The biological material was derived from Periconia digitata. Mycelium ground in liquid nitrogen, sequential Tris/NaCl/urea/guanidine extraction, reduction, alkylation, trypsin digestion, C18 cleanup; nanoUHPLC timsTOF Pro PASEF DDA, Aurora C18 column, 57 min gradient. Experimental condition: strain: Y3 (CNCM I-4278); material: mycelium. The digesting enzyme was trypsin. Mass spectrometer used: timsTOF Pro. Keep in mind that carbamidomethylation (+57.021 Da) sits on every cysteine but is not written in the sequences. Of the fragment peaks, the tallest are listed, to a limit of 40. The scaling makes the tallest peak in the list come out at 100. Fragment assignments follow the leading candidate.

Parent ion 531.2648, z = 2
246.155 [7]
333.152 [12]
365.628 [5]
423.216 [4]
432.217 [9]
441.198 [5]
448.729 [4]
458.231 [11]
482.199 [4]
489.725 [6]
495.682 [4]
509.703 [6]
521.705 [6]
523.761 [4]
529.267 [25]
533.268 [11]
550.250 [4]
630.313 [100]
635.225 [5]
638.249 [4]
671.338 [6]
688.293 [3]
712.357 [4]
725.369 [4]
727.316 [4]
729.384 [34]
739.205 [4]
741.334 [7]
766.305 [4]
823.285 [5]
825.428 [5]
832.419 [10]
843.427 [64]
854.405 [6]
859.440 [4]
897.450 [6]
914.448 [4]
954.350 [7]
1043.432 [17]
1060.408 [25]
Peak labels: 630.313 y6, 843.427 y8, 729.384 y7, 529.267 y5, 333.152 b3, 533.268 b5, 458.231 y4, 432.217 b4, 246.155 y2, 897.450 y9-NH3, 441.198 y4-NH3, 825.428 y8-H2O, 448.729 y9-H2O(2+), 914.448 y9, 712.357 y7-NH3
Sequence: FANVTAPDAR
Estimated confidence: high
PTMs: none; Formula: C46H72N14O15; Calculated mass: 1060.5302 Da; Precursor mass error: -14.2 ppm; Explained intensity: 66%; Bonds covered: 7 of 9; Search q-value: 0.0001; Source protein: Malate/L-lactate dehydrogenase (PDIGIT_LOCUS9566, A0A9W4UHU2); Measured neutral mass: 1060.515 Da; Stretches of unproven order: P7-D8, A9-R10